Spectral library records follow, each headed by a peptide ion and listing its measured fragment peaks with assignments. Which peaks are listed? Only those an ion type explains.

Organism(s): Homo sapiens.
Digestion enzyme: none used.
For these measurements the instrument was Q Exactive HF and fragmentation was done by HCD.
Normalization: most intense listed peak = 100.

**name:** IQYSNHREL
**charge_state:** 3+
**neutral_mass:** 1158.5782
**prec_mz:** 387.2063
            ProductMz RelativeIntensity [%]                   ion
               84.046                   4.0        immonium E-H2O
               86.098                 100.0          immonium L/I
              101.072                   3.3            immonium Q
              102.056                   3.0            immonium E
              110.073                   5.1            immonium H
              132.104                   2.3                    y1
              136.077                  18.2            immonium Y
              224.142                   2.7                b2-H2O
              225.125                  27.8                b2-NH3
              242.152                  43.7                    b2
              243.136                  68.9                y2-H2O
              277.659                   2.7                  y4²⁺
              334.680                   3.6                  y5²⁺
              369.683                   4.0              y6-NH3²⁺
              378.197                   8.7                  y6²⁺
              417.249                   5.3                    y3
              459.730                  10.2                  y7²⁺
              506.244                   3.0              b8-NH3²⁺
              514.754                  12.6                  b8²⁺
              515.248                  21.9              y8-NH3²⁺
              523.762                   2.3                  y8²⁺
              554.310                   7.3                    y4
              668.354                   6.0                    y5
              755.387                  13.9                    y6
How sure: very high, 99%